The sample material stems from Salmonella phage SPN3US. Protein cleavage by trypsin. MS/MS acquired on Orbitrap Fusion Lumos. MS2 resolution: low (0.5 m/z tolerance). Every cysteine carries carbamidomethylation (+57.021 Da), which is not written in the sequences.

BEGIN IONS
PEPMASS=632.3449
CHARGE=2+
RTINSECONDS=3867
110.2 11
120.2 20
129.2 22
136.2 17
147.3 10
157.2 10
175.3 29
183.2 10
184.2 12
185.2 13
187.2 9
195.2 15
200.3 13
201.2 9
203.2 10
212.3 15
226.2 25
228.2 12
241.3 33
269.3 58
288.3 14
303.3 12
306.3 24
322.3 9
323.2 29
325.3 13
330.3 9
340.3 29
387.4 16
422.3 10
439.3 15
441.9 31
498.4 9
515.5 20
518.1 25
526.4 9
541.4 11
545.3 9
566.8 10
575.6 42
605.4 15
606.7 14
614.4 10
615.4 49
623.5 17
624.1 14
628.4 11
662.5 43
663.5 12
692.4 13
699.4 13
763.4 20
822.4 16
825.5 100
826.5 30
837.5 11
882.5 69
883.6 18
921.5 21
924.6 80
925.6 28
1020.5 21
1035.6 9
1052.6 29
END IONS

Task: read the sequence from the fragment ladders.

The precursor appears at m/z 632.3449 with charge 2+; its neutral mass is 1262.675 Da.

y ions in order from the C-terminus, measured from water plus a proton (19.018):
y1 175.3: +156.3 = R
y2 288.3: +113.0 = L/I
y3 387.4: +99.1 = V
y4 515.5: +128.1 = K/Q
y5 662.5: +147.0 = F
y6 825.5: +163.0 = Y
y7 924.6: +99.1 = V
y8 1052.6: +128.0 = K/Q
The last y ion falls 211.1 short of MH+, which corresponds to a mass that would fit N + P

The b-ion series, read from the N-terminus, with a start of 1.007 (one proton):
b2 212.3: +211.3 = a mass that would fit N + P
b3 340.3: +128.0 = K/Q
b4 439.3: +99.0 = V

Sequence with mass gaps: [211.3](K/Q)VYF(K/Q)VLR. Any L could be I.

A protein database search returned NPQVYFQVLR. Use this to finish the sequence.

211.3 Da is NP, whose residues add up to 211.096.
Whole peptide: calculated 1262.677 Da, measured 1262.675.

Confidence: near certain
Ions assigned:
y1: 175.3
y2: 288.3
y3: 387.4
y4: 515.5
y5: 662.5
y6: 825.5
y7: 924.6
y8: 1052.6
y9(2+): 575.6
b2: 212.3
b3: 340.3
b4: 439.3
y1-H2O: 157.2
y4-NH3: 498.4
y8-NH3: 1035.6
b2-NH3: 195.2
b3-H2O: 322.3
b3-NH3: 323.2
b4-NH3: 422.3
a2: 184.2
precursor-H2O(2+): 623.5
immonium F: 120.2
immonium Y: 136.2
y5+i: 663.5
y6+i: 826.5
y7+i: 925.6